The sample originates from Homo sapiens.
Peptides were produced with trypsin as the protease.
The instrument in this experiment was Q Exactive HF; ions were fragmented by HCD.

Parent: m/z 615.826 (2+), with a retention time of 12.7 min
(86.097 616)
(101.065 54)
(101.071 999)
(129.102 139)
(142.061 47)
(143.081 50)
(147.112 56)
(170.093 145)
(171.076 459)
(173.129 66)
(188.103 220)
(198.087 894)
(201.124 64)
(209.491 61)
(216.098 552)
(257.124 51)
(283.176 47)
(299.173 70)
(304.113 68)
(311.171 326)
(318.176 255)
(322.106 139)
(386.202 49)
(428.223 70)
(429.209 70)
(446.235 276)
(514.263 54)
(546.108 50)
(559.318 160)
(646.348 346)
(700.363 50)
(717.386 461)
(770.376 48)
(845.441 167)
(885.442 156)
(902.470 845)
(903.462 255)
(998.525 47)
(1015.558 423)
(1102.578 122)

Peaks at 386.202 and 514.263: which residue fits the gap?
Gap 128.061: glutamine (Q), residue mass 128.059.

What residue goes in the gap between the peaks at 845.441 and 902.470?
The residue mass of glycine (G) is 57.021, which matches the gap of 57.029.

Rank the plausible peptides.
1. [+57.0215]-ASLGQASIQNGK (prob. 85%)
2. something unlisted (prob. 15%)

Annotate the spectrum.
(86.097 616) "L/I immonium"
(101.065 54) "?"
(101.071 999) "a1"
(129.102 139) "y1-H2O"
(142.061 47) "?"
(143.081 50) "?"
(147.112 56) "y1"
(170.093 145) "?"
(171.076 459) "?"
(173.129 66) "internal SL-CO"
(188.103 220) "a2"
(198.087 894) "b2-H2O"
(201.124 64) "internal SL"
(209.491 61) "?"
(216.098 552) "b2"
(257.124 51) "internal GQA"
(283.176 47) "?"
(299.173 70) "internal LGQ"
(304.113 68) "?"
(311.171 326) "b3-H2O"
(318.176 255) "y3"
(322.106 139) "?"
(386.202 49) "b4"
(428.223 70) "y4-H2O"
(429.209 70) "y4-NH3"
(446.235 276) "y4"
(514.263 54) "b5"
(546.108 50) "?"
(559.318 160) "y5"
(646.348 346) "y6"
(700.363 50) "y7-NH3"
(717.386 461) "y7"
(770.376 48) "?"
(845.441 167) "y8"
(885.442 156) "y9-NH3"
(902.470 845) "y9"
(903.462 255) "?"
(998.525 47) "y10-NH3"
(1015.558 423) "y10"
(1102.578 122) "y11"

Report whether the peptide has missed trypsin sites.
Zero missed sites.

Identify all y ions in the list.
y1, y3, y4, y5, y6, y7, y8, y9, y10 and y11.

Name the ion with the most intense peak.
The ion a1 accounts for m/z 101.071: the first residue (A), charge 1+, minus CO.